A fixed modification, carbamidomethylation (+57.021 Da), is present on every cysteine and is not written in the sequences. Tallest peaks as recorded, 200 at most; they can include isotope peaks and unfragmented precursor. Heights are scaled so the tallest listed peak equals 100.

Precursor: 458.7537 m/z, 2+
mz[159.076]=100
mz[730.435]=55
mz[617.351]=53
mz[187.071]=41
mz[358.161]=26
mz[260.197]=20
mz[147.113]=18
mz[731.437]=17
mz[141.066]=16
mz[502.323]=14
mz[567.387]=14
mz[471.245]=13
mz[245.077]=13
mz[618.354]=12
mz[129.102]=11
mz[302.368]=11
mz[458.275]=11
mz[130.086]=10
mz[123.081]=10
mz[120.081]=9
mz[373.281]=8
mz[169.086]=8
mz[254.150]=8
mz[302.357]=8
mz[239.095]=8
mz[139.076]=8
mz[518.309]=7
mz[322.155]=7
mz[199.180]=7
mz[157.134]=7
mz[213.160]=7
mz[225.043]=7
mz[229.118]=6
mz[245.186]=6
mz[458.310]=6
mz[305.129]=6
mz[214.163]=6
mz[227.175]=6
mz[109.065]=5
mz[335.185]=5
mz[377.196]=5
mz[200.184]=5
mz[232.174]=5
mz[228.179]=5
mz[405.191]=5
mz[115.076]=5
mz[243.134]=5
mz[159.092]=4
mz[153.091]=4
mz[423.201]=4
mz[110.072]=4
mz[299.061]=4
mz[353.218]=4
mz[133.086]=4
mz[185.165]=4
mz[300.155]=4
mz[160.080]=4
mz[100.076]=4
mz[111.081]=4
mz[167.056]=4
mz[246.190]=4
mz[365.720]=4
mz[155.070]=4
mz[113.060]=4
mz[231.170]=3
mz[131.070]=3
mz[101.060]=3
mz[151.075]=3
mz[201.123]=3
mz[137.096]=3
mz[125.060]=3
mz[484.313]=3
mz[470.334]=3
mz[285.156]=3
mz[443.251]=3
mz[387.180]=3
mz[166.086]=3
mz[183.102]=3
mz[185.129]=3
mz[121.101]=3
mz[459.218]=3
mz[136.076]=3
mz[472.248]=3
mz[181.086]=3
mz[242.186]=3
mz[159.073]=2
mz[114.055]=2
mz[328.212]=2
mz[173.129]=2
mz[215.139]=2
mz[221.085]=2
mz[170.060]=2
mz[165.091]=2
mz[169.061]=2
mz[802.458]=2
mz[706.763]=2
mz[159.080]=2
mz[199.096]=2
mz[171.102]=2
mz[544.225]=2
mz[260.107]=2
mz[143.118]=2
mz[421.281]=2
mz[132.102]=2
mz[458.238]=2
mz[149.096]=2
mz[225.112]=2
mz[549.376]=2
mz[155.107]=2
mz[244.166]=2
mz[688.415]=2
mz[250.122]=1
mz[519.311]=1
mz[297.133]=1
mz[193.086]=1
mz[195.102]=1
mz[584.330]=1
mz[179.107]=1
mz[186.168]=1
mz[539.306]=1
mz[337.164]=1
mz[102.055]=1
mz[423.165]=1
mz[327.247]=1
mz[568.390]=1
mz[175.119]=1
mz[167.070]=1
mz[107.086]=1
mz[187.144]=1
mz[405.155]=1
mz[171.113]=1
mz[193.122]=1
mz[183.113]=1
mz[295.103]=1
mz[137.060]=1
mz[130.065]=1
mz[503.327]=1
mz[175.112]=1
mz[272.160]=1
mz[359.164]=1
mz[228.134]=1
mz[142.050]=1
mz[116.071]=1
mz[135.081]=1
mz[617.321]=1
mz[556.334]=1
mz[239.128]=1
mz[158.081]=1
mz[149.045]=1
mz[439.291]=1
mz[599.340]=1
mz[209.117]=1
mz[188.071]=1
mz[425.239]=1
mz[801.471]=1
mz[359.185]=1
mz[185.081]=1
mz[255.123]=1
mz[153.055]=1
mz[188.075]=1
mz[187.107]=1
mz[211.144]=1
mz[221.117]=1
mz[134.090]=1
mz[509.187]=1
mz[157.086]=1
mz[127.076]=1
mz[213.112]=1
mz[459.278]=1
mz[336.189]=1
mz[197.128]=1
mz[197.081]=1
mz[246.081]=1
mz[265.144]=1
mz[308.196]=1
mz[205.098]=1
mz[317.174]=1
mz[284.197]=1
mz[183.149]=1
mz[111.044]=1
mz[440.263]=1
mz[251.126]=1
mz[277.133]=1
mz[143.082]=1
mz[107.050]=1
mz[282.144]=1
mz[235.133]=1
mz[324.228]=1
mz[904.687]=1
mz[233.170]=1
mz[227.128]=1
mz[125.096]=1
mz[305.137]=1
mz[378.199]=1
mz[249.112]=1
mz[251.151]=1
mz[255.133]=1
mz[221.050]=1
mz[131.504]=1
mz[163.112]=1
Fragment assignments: {"147.113": "y1 +K", "260.197": "y2 +L", "373.281": "y3 +L", "502.323": "y4 +E", "617.351": "y5 +D", "730.435": "y6 +L", "365.720": "y6(2+)", "801.471": "y7 +A", "187.071": "b2 +DA", "300.155": "b3 +L", "544.225": "b5 +DE", "129.102": "y1-18", "130.086": "y1-17", "242.186": "y2-18", "484.313": "y4-18", "599.340": "y5-18", "169.061": "b2-18", "282.144": "b3-18", "159.076": "a2", "272.160": "a3", "157.134": "int. AL-28", "185.129": "int. AL", "199.180": "int. LL-28", "201.123": "int. LD-28", "215.139": "int. EL-28", "227.175": "int. LL", "229.118": "int. LD", "243.134": "int. EL", "245.077": "int. DE", "358.161": "int. LDE", "471.245": "int. LDEL", "102.055": "imm(E)", "160.080": "a2 13C", "246.081": "int. DE 13C", "359.164": "int. LDE 13C", "472.248": "int. LDEL 13C", "503.327": "y4 13C", "618.354": "y5 13C", "731.437": "y6 13C"}
Best candidate: DALDELLK
Confidence in the match: confident
Formula: C40H69N9O15; Theoretical neutral mass: 915.4913 Da; Mass error: +1.7 ppm; Explained intensity: 53%; Cleavages seen: 7 of 7; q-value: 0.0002; Specificity: one end was not made by the enzyme; Stretches of unproven order: none

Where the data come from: Source organism: Legionella pneumophila. The proteins were cleaved with trypsin. Spectra were acquired by HCD fragmentation; the instrument was Q Exactive.